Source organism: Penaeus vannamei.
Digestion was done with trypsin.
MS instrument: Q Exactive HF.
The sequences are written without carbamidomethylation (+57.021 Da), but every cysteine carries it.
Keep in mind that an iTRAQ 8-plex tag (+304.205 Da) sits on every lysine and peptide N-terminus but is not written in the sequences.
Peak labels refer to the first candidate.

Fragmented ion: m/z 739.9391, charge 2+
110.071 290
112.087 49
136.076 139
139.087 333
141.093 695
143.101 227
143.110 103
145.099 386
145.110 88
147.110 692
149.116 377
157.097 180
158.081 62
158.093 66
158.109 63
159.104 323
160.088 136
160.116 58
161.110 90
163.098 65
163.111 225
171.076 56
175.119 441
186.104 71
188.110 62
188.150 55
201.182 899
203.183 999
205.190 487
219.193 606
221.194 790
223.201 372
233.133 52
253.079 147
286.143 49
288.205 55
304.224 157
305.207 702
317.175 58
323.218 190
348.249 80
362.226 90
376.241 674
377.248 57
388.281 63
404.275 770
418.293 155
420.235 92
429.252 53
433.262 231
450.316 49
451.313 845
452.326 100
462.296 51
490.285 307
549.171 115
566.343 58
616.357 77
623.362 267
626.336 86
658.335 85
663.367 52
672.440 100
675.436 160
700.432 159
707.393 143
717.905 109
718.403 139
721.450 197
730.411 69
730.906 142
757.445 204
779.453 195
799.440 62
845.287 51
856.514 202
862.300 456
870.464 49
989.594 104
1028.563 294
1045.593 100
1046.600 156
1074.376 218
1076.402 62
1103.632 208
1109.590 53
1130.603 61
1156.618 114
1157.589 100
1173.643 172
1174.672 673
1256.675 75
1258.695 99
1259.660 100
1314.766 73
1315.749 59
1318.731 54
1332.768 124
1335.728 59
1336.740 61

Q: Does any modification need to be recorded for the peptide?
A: No.

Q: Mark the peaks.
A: 451.31 -> y1 +K, 566.34 -> y2 +D, 623.36 -> y3 +G, 779.45 -> y5 +GV, 989.59 -> y7 +PL, 1046.60 -> y8 +G, 1103.63 -> y9 +G, 376.24 -> b1 +A, 433.26 -> b2 +G, 490.29 -> b3 +G, 700.43 -> b5 +PL, 757.45 -> b6 +G, 856.51 -> b7 +V, 1028.56 -> b9 +GD, 348.25 -> a1, 462.30 -> a3

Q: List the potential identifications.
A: AGGPLGVGDK 0.99

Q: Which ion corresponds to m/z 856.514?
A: What appears at m/z 856.514 is b7, namely the first 7 residues (AGGPLGV), charge 1+.

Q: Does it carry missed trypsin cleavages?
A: It has none.

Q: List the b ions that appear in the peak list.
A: b1, b2, b3, b5, b6, b7 and b9.

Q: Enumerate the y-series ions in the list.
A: y1, y2, y3, y5, y7, y8 and y9.